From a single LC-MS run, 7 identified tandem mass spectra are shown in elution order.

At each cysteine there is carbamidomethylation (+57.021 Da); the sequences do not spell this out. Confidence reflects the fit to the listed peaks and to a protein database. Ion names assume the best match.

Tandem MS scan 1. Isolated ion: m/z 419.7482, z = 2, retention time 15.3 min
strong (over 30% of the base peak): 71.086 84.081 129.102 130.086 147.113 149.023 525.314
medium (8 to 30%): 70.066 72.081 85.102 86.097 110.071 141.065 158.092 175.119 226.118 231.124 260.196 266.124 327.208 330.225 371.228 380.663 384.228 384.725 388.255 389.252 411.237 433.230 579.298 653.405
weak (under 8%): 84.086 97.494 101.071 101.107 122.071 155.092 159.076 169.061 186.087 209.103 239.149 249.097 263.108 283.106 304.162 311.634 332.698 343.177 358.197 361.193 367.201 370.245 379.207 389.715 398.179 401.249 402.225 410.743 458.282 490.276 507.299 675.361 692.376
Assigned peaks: 84.081 -> imm. K-NH3, 86.097 -> imm. L/I, 101.071 -> imm. Q, 101.107 -> imm. K, 110.071 -> imm. H, 129.102 -> y1-H2O, 130.086 -> y1-NH3, 147.113 -> y1, 158.092 -> a2, 169.061 -> b2-NH3, 186.087 -> b2, 260.196 -> y2, 327.208 -> y5++, 370.245 -> y3-H2O, 371.228 -> y3-NH3, 379.207 -> int. HQI, 384.228 -> y6++, 388.255 -> y3, 410.743 -> p-H2O++, 411.237 -> p-NH3++, 433.230 -> b4-H2O, 507.299 -> y4-H2O, 525.314 -> y4, 579.298 -> b5, 653.405 -> y5, 675.361 -> b6-NH3, 692.376 -> b6
Interpretation: ANKHQIK
Probability correct: 99%
Species: Mus musculus
Precursor neutral mass: 837.482 Da

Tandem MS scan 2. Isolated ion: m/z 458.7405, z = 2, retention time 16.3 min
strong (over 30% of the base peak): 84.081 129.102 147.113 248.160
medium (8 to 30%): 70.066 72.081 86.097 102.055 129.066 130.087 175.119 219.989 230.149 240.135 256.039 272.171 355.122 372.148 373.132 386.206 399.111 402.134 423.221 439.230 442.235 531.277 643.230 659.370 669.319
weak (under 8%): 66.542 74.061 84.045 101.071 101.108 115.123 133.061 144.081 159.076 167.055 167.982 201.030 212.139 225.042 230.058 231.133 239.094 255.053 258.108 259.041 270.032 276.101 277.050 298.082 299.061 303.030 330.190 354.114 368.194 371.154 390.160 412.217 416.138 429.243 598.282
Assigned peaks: 70.066 -> imm. P, 74.061 -> imm. T, 84.045 -> imm. E-H2O, 84.081 -> imm. K-NH3, 101.071 -> a2, 101.108 -> imm. K, 102.055 -> imm. E, 129.066 -> b2, 129.102 -> y1-H2O, 130.087 -> y1-NH3, 147.113 -> y1, 230.149 -> y2-H2O, 231.133 -> y2-NH3, 248.160 -> y2, 258.108 -> b3, 330.190 -> y6++, 368.194 -> b4-H2O, 386.206 -> b4, 412.217 -> int. KAPD, 423.221 -> y8++, 439.230 -> b5-H2O, 531.277 -> y5, 659.370 -> y6, 669.319 -> b7
Interpretation: AGEKAPDTK
Probability correct: 99%
Species: Mus musculus
Precursor neutral mass: 915.466 Da

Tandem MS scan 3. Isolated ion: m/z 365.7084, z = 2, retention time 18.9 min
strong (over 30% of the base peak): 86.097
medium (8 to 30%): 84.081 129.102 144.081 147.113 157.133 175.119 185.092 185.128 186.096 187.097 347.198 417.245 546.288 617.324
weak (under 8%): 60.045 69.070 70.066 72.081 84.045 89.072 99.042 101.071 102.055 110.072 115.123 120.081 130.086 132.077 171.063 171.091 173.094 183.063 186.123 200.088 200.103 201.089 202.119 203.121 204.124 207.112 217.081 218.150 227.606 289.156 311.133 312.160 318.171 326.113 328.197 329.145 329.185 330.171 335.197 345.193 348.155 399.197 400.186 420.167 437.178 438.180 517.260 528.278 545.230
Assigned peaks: 84.045 -> imm. E-H2O, 84.081 -> imm. K-NH3, 86.097 -> imm. L/I, 101.071 -> imm. Q, 102.055 -> imm. E, 129.102 -> y1-H2O, 130.086 -> y1-NH3, 147.113 -> y1, 157.133 -> a2, 185.128 -> b2, 200.103 -> int. AQ, 201.089 -> int. AE, 218.150 -> y2, 311.133 -> int. EAQ-H2O, 328.197 -> y3-H2O, 329.145 -> int. EAQ, 329.185 -> y3-NH3, 417.245 -> y4, 528.278 -> y5-H2O, 546.288 -> y5, 617.324 -> y6
Interpretation: IAEAQAK
Probability correct: 98%
Species: Mus musculus
Precursor neutral mass: 729.402 Da

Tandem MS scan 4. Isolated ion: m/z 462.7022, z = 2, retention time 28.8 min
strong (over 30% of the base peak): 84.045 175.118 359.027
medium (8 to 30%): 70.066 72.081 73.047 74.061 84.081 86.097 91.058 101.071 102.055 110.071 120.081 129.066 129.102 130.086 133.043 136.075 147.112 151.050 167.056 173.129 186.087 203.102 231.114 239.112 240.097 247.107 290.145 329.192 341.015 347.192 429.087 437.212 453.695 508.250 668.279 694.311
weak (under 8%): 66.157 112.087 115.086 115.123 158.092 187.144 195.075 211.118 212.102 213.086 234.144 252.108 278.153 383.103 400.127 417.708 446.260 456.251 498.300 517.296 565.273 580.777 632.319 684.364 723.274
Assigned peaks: 84.045 -> imm. Q-NH3, 101.071 -> a1, 112.087 -> imm. R-NH3, 120.081 -> imm. F, 133.043 -> imm. C(cam), 158.092 -> y1-NH3, 175.118 -> y1, 239.112 -> b2-H2O, 240.097 -> b2-NH3, 290.145 -> y2, 400.127 -> b3-NH3, 437.212 -> y3, 453.695 -> p-H2O++, 508.250 -> y4, 668.279 -> y5
Interpretation: QQCAFDR
Probability correct: 99%
Precursor neutral mass: 923.390 Da

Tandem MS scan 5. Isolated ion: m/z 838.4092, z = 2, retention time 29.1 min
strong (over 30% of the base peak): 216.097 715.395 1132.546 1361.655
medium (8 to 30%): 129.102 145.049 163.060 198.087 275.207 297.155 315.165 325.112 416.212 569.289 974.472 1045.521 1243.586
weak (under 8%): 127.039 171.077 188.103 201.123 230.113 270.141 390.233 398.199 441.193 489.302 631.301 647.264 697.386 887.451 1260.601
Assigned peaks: 129.102 -> y1-H2O, 188.103 -> a2, 198.087 -> b2-H2O, 201.123 -> int. TV, 216.097 -> b2, 230.113 -> int. TQ, 275.207 -> y2, 297.155 -> b3-H2O, 315.165 -> b3, 390.233 -> y3, 398.199 -> b4-H2O, 416.212 -> b4, 441.193 -> int. DPEV, 489.302 -> y4, 569.289 -> int. PEVDK, 631.301 -> b6, 697.386 -> y6-H2O, 715.395 -> y6, 887.451 -> y8, 974.472 -> y9, 1045.521 -> y10, 1132.546 -> y11, 1243.586 -> y12-NH3, 1260.601 -> y12, 1361.655 -> y13
Interpretation: NTVTQSASGDPEVDKK
Probability correct: 99%
Species: Mus musculus
Precursor neutral mass: 1674.804 Da

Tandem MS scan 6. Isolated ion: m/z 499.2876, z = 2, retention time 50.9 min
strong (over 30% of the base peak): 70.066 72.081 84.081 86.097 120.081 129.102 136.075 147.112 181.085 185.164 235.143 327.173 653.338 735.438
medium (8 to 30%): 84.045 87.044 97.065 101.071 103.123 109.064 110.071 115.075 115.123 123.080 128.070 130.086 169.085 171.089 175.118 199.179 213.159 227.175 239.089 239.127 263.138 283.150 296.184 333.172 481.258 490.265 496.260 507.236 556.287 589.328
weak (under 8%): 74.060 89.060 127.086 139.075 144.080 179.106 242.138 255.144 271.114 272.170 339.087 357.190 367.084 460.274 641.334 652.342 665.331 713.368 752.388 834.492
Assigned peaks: 72.081 -> imm. V, 84.081 -> imm. K-NH3, 120.081 -> imm. F, 129.102 -> y1-H2O, 130.086 -> y1-NH3, 136.075 -> imm. Y, 147.112 -> y1, 235.143 -> a2, 263.138 -> b2, 327.173 -> b5++, 460.274 -> y4, 490.265 -> int. VFKD, 653.338 -> b5, 735.438 -> y6, 752.388 -> b6, 834.492 -> y7
Interpretation: YVFKDVVK
Probability correct: 99%
Precursor neutral mass: 996.561 Da

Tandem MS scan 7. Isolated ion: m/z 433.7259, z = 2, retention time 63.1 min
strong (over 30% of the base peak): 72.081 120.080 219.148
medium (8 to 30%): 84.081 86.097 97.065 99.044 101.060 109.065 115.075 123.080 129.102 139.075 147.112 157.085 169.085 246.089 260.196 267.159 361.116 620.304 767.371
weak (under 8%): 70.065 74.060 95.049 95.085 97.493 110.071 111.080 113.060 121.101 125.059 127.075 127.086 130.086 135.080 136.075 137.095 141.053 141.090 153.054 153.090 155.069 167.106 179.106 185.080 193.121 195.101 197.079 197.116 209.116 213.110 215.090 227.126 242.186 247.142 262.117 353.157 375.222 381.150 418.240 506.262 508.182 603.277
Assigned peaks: 72.081 -> imm. V, 84.081 -> imm. K-NH3, 86.097 -> imm. L/I, 120.080 -> imm. F, 129.102 -> y1-H2O, 130.086 -> y1-NH3, 147.112 -> y1, 219.148 -> a2, 242.186 -> y2-H2O, 246.089 -> int. NM, 247.142 -> b2, 260.196 -> y2, 262.117 -> int. FN, 361.116 -> int. NMD, 375.222 -> y3, 506.262 -> y4, 508.182 -> int. FNMD, 603.277 -> y5-NH3, 620.304 -> y5, 767.371 -> y6
Interpretation: VFNMDLK
Probability correct: 99%
Precursor neutral mass: 865.437 Da

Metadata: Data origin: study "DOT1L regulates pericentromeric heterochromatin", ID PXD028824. Sample organism: Mus musculus. HA-DOT1L co-immunoprecipitation from mouse ESCs, eluate run on 1D SDS-PAGE, gel band in-gel trypsin digested; nanoACQUITY UPLC C18 nanoLC coupled to Q Exactive Plus, HCD data-dependent MS/MS. Conditions of this sample: material: embryonic stem cells. The protease here was trypsin. Acquisition instrument: Q Exactive Plus.